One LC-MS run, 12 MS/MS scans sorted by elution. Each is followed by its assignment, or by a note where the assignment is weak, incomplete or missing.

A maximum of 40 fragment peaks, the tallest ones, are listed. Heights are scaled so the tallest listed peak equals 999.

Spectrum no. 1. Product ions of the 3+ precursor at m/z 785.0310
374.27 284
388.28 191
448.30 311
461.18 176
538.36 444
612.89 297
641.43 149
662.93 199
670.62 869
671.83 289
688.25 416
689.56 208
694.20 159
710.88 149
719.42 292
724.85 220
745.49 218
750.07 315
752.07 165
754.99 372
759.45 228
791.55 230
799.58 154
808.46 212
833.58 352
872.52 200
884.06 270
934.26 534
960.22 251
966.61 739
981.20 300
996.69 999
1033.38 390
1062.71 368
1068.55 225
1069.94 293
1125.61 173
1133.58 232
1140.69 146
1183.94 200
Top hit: unassigned

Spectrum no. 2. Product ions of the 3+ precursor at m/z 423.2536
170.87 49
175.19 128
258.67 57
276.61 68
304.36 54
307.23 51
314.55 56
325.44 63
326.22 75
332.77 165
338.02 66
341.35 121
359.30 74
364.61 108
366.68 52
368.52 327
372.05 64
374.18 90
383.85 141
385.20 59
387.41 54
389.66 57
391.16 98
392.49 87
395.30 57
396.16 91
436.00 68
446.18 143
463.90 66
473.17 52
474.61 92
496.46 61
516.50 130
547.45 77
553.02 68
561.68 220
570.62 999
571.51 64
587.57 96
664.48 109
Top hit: KGRPLEAVLER
Match probability: 0.85
Other candidates: another sequence or form, 0.15
Molecular formula: C55H98N18O16 | Precursor mass error: -1.5 ppm | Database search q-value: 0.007
Peak labels: y10^2 = 570.62 | y10-H2O^2 = 561.68 | y4 = 516.50 | y1 = 175.19 | b6^2 = 341.35 | y5 = 587.57 | b10^2 = 547.45 | y8^2 = 463.90 | y2 = 304.36

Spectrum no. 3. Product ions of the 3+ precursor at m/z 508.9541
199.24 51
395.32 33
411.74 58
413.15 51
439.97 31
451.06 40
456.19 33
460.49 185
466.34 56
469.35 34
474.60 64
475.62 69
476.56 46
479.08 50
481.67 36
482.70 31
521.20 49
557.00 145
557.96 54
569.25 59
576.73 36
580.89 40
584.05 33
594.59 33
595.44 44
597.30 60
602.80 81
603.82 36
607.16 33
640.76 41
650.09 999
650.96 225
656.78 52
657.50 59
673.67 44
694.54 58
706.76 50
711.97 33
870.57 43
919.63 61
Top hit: LIGEATADGVRVAPR
Match probability: 0.80
Other candidates: another sequence or form, 0.20
Peak labels: y13^2 = 650.09 | y11^2 = 557.00 | b5-H2O = 466.34 | b4 = 413.15 | a2 = 199.24 | b4-H2O = 395.32

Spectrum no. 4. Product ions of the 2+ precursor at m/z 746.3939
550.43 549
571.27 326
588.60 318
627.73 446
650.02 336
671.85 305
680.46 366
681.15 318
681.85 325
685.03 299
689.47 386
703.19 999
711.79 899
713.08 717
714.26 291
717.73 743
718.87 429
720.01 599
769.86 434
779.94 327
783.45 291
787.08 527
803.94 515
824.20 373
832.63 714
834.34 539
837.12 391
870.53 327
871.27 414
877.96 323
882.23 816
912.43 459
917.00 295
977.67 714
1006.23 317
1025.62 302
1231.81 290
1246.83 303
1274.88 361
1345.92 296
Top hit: none found

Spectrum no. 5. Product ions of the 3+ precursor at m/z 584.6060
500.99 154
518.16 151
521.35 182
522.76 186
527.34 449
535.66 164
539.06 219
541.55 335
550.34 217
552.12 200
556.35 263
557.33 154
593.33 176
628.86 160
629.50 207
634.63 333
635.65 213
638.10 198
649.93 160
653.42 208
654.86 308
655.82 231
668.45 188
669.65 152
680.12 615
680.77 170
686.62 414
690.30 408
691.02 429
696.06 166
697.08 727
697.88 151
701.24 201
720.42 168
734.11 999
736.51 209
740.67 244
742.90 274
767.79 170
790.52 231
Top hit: GDLSAEAHGFVENSYR
Match probability: 0.65
Other candidates: another sequence or form, 0.35
Peak labels: y13^2 = 734.11 | y14^3 = 527.34 | y12^2 = 690.30 | y11^2 = 654.86 | y14^2 = 790.52 | y4 = 539.06 | y5 = 668.45

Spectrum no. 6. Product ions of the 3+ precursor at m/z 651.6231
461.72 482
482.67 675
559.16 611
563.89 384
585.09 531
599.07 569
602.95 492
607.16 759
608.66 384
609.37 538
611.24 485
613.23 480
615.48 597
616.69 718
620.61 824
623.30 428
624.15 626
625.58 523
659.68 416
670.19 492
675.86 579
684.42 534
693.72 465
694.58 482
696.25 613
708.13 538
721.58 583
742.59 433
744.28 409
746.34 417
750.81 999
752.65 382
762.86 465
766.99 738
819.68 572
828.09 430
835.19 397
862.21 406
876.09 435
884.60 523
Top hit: GEEHNWYDLSFDERR
Match probability: 0.70
Other candidates: another sequence or form, 0.30
Peak labels: y11^2 = 750.81 | y12^2 = 819.68 | y7^2 = 461.72

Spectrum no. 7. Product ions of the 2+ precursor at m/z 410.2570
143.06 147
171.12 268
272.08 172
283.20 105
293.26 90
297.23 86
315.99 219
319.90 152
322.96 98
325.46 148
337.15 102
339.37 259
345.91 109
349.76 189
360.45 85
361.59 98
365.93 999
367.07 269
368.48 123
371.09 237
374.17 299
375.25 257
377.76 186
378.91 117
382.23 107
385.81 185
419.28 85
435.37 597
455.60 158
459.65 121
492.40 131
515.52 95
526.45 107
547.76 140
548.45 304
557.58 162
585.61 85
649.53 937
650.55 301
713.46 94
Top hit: AVTLFLR
Match probability: 0.40
Other candidates: another sequence or form, 0.60
Peak labels: y6-H2O^2 = 365.93 | y5 = 649.53 | y3 = 435.37 | y4 = 548.45 | y5 iso1 = 650.55 | b2 = 171.12 | b3 = 272.08 | y5^2 = 325.46 | a2 = 143.06

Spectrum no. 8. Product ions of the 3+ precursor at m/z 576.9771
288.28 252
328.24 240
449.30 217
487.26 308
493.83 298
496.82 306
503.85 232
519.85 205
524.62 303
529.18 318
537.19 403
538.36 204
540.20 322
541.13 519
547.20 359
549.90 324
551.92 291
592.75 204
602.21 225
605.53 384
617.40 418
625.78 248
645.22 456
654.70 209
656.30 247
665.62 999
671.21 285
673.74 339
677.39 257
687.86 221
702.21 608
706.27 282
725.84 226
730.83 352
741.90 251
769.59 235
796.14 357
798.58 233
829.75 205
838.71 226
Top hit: unknown

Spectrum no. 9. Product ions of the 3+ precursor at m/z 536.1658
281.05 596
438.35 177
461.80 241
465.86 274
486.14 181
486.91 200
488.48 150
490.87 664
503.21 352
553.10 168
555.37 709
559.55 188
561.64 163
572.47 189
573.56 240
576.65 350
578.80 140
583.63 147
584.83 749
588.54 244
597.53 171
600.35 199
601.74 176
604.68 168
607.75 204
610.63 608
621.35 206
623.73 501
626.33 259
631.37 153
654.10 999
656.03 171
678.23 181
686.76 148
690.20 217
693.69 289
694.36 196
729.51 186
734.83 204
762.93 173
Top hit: unidentified

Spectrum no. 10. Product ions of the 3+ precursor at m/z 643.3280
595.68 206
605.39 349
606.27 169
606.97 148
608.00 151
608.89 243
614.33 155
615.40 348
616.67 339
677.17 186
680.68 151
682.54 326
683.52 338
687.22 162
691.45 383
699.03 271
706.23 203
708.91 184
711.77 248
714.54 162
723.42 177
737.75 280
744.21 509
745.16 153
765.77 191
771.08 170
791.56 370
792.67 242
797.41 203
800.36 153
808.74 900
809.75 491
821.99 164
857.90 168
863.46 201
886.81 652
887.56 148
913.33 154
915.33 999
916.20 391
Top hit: VGGVEAELEQLDDLRER
Match probability: 0.75
Other candidates: another sequence or form, 0.25
Peak labels: y16^2 = 915.33 | y13^2 = 808.74 | y15^2 = 886.81 | y12^2 = 744.21 | y14^2 = 857.90

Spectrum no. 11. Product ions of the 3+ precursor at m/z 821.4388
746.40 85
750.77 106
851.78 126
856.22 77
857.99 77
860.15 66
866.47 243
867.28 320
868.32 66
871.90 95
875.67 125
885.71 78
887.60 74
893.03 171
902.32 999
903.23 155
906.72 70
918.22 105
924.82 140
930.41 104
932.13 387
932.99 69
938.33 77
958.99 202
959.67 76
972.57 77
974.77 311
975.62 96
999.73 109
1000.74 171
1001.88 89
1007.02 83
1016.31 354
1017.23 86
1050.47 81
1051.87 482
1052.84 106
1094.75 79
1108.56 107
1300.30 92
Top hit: no peptide assigned

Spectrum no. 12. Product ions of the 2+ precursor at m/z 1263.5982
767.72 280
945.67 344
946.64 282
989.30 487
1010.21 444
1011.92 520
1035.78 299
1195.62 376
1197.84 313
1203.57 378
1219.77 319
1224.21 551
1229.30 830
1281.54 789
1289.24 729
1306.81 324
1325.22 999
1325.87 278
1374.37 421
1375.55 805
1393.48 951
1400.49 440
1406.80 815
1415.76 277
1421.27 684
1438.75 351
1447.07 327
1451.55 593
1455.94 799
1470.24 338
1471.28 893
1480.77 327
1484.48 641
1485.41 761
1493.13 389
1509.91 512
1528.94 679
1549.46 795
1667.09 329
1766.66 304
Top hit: no confident match

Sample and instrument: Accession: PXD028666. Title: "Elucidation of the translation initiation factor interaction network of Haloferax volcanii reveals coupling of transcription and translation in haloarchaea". Species sampled: Haloferax volcanii. The study maps the protein-protein interaction network of archaeal translation initiation factors and RNA polymerase subunits in Haloferax volcanii. N-terminally His6-tagged baits were overproduced in deletion or wild-type strains, affinity isolated under high salt, and co-isolated proteins identified by LC-MS/MS, with DHFR-overproducing and empty-vector strains as negative controls, in three biological replicates. Experimental condition: material: cytoplasmic extract, nickel affinity eluate; extract: His6-tag co-affinity isolation, tryptic digest. Enzyme: trypsin. Mass spectrometer: LTQ Orbitrap Velos. Fragmentation method: CID. Fragment m/z values are accurate only to about 0.5.